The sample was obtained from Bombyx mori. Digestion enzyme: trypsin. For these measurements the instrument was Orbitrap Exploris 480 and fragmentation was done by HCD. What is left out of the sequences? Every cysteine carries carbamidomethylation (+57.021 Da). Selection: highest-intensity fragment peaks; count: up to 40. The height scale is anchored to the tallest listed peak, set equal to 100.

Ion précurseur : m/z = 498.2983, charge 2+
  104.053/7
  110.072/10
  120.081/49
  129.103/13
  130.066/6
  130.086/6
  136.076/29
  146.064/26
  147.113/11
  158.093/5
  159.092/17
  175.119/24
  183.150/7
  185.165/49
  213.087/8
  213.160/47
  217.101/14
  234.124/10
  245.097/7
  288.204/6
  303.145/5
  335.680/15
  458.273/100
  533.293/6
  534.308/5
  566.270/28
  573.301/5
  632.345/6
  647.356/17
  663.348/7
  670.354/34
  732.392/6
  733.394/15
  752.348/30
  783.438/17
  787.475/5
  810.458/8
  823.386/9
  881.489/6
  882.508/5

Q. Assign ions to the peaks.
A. 175.119 y1 +R, 458.273 y4 +PSV, 573.301 y5 +D, 670.354 y6 +P, 335.680 y6²⁺, 783.438 y7 +L, 882.508 y8 +V, 213.160 b2 +IV, 158.093 y1-NH3, 185.165 a2, 213.087 int. PD

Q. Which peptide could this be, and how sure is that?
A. IVLPDPSVR
Match confidence: secure

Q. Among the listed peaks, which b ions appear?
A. b2.

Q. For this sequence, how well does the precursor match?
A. The calculated m/z comes out at 498.2978, for an error of +0.9 ppm.